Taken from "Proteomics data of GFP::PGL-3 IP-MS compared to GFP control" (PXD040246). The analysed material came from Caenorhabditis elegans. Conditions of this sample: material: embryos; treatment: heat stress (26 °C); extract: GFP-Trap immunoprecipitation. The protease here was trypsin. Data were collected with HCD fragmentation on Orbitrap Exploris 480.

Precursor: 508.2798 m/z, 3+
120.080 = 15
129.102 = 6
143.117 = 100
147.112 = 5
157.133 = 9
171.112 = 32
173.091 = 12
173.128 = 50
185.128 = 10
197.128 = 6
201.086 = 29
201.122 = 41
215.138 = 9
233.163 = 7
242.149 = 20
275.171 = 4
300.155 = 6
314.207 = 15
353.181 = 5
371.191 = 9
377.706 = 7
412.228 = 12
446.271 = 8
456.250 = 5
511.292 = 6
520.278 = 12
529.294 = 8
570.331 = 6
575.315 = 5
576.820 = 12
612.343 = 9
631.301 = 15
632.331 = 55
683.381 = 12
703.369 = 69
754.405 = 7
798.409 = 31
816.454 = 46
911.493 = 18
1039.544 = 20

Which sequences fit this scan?
* GIAEIGAIDATVHQK | 0.99

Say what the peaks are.
147.11 is y(1) +K | 275.17 is y(2) +Q | 412.23 is y(3) +H | 511.29 is y(4) +V | 683.38 is y(6) +AT | 798.41 is y(7) +D | 456.25 is y(8)^2 +I | 1039.54 is y(10) +GA | 520.28 is y(10)^2 | 576.82 is y(11)^2 +I | 171.11 is b(2) +GI | 242.15 is b(3) +A | 371.19 is b(4) +E | 129.10 is y(1)-H2O | 632.33 is y(12)-H2O^2 | 353.18 is b(4)-H2O | 143.12 is a(2) | 157.13 is internal IA-CO | 173.09 is internal AT | 173.13 is internal TV-CO | 185.13 is internal IA | 201.09 is internal AE | 201.12 is internal TV | 300.16 is internal EIG

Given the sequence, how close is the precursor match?
The expected m/z is 508.2790, making the error +1.6 ppm.

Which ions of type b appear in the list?
b2, b3 and b4.

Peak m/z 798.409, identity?
The ion y(7) accounts for m/z 798.409: the last 7 residues (DATVHQK), charge 1+.